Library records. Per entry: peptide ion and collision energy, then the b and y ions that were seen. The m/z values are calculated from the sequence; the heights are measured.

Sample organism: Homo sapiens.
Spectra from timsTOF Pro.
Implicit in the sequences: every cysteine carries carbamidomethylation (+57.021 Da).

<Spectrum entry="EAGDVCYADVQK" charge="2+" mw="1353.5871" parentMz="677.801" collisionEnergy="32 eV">
<productMz>275.17 373.14 374.24 472.20 489.27 560.30 632.23 723.37 795.30 883.40 981.36 982.47 1080.43 1097.49 1154.51</productMz>
<relInt>79 54 28 47 76 98 11 78 22 98 39 100 45 56 76</relInt>
<label>"y2" "b4" "y3" "b5" "y4" "y5" "b6" "y6" "b7" "y7" "b9" "y8" "b10" "y9" "y10"</label>
</Spectrum>

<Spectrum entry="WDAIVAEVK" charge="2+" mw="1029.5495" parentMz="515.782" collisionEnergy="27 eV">
<productMz>302.11 375.22 446.26 545.33 658.41 729.45 844.48</productMz>
<relInt>20 51 40 100 25 27 8</relInt>
<label>"b2" "y3" "y4" "y5" "y6" "y7" "y8"</label>
</Spectrum>

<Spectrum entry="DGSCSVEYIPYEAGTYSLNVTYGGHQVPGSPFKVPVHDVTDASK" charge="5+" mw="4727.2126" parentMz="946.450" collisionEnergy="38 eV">
<productMz>534.77 606.22 620.33 898.32 1011.41 1068.53 1108.46 1130.08 1262.14 1425.23 1539.82</productMz>
<relInt>86 63 17 39 100 98 15 31 61 37 58</relInt>
<label>"y10^2" "b6" "y6" "b8" "b9" "y10" "b10" "y22^2" "y24^2" "y27^2" "y14"</label>
</Spectrum>

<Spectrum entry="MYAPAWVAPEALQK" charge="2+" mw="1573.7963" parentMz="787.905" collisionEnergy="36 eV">
<productMz>295.11 366.15 534.24 685.39 720.32 756.43 1041.57 1112.61 1209.66</productMz>
<relInt>100 45 15 31 57 48 49 47 25</relInt>
<label>"b2" "b3" "b5" "y6" "b6" "y7" "y9" "y10" "y11"</label>
</Spectrum>

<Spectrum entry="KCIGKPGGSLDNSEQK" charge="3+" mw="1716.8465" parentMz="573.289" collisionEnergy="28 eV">
<productMz>289.13 399.72 402.22 459.24 491.25 499.78 557.29 566.27 587.33 605.29 614.31 657.83 658.83 715.37 720.32 722.35 786.38 795.38 833.40 885.46 920.43 977.45 1131.53 1227.61 1259.62 1316.64 1443.69</productMz>
<relInt>78 97 81 39 82 35 75 100 71 74 85 100 65 99 14 28 57 44 64 64 56 60 36 31 90 31 32</relInt>
<label>"b2" "b8^2" "b3" "b4" "y4" "b10^2" "b11^2" "y11^2" "b5" "y5" "b12^2" "b13^2" "y13^2" "y14^2" "y6" "b14^2" "b15^2" "y15^2" "y7" "b9" "y8" "y9" "y11" "b12" "y12" "y13" "b14"</label>
</Spectrum>

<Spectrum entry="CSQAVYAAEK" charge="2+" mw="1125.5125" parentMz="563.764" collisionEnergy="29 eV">
<productMz>248.07 276.16 347.19 376.13 418.23 447.17 546.23 581.29 680.36 751.40 879.46 966.49</productMz>
<relInt>36 16 47 54 36 6 6 100 37 61 53 24</relInt>
<label>"b2" "y2" "y3" "b3" "y4" "b4" "b5" "y5" "y6" "y7" "y8" "y9"</label>
</Spectrum>

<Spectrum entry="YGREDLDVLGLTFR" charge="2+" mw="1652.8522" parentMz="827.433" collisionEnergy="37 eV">
<productMz>377.19 506.24 621.26 734.35 805.49 849.37 1033.60 1061.53 1231.63 1277.67</productMz>
<relInt>61 59 40 34 13 100 34 79 33 13</relInt>
<label>"b3" "b4" "b5" "b6" "y7" "b7" "y9" "b9" "b11" "y11"</label>
</Spectrum>

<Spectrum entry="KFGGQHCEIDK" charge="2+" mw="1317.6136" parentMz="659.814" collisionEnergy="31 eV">
<productMz>664.30 944.40 1043.46 1172.52 1190.53</productMz>
<relInt>48 66 92 40 100</relInt>
<label>"y5" "b8" "y9" "b10" "y10"</label>
</Spectrum>

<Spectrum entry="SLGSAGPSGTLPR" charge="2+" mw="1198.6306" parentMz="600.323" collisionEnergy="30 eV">
<productMz>416.21 543.32 630.36 727.41 784.43 815.39 855.47 942.50 999.52</productMz>
<relInt>76 10 28 100 61 25 22 48 49</relInt>
<label>"b5" "y5" "y6" "y7" "y8" "b10" "y9" "y10" "y11"</label>
</Spectrum>

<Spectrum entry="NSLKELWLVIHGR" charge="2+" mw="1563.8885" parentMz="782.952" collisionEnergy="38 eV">
<productMz>315.17 369.20 482.28 572.30 581.35 685.39 694.44 871.47 880.52 984.55 993.60 1122.64 1196.70 1250.74 1333.76 1363.82 1390.78</productMz>
<relInt>100 41 92 77 77 60 60 63 46 54 12 64 85 42 27 26 44</relInt>
<label>"b3" "y3" "y4" "b5" "y5" "b6" "y6" "b7" "y7" "b8" "y8" "y9" "b10" "y10" "b11" "y11" "b12"</label>
</Spectrum>

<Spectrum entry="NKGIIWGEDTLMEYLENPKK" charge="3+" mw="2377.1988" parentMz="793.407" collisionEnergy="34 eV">
<productMz>243.15 300.17 364.72 372.26 413.25 486.30 510.77 526.33 557.78 576.29 614.32 615.35 632.83 679.84 712.41 728.43 740.87 769.44 833.90 882.44 891.49 898.48 926.94 983.48 1013.51 1020.54 1040.03 1068.54 1114.55 1116.55 1151.58 1227.64 1264.66 1358.68 1365.71 1487.72 1666.80</productMz>
<relInt>100 58 75 93 98 83 96 22 58 71 61 13 40 35 47 30 61 24 34 11 58 63 26 49 44 36 13 53 26 16 47 10 26 55 12 21 36</relInt>
<label>"b2" "b3" "y6^2" "y3" "b4" "y4" "y8^2" "b5" "b10^2" "y9^2" "b11^2" "y5" "y10^2" "b12^2" "b6" "y6" "y12^2" "b7" "y14^2" "b15^2" "y7" "b8" "y15^2" "y16^2" "b9" "y8" "y17^2" "y18^2" "b10" "b19^2" "y9" "b11" "y10" "b12" "y11" "b13" "y14"</label>
</Spectrum>

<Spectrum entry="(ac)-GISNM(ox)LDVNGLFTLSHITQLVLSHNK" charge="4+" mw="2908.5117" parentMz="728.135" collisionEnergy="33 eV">
<productMz>349.20 398.21 485.25 520.30 576.84 598.33 688.89 697.40 745.43 795.95 810.48 869.49 926.03 954.54 986.50 1039.59</productMz>
<relInt>85 32 99 58 58 100 46 49 23 51 11 54 65 90 25 21</relInt>
<label>"y6^2" "y3" "y4" "y9^2" "y10^2" "y5" "y12^2" "y6" "y13^2" "y14^2" "y7" "y15^2" "y16^2" "y17^2" "b18^2" "y9"</label>
</Spectrum>

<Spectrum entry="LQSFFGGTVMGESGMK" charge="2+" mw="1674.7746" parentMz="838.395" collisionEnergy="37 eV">
<productMz>242.15 329.18 422.21 608.27 623.32 680.34 739.31 1053.47 1200.54 1347.61 1434.64</productMz>
<relInt>100 67 78 14 44 36 49 62 17 32 14</relInt>
<label>"b2" "b3" "y4" "y6" "b5" "b6" "y7" "y11" "y12" "y13" "y14"</label>
</Spectrum>

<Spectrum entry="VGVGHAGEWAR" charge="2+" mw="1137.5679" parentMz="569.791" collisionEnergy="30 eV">
<productMz>313.19 432.24 561.28 618.30 689.34 826.40 883.42</productMz>
<relInt>68 100 17 71 82 15 91</relInt>
<label>"b4" "y3" "y4" "y5" "y6" "y7" "y8"</label>
</Spectrum>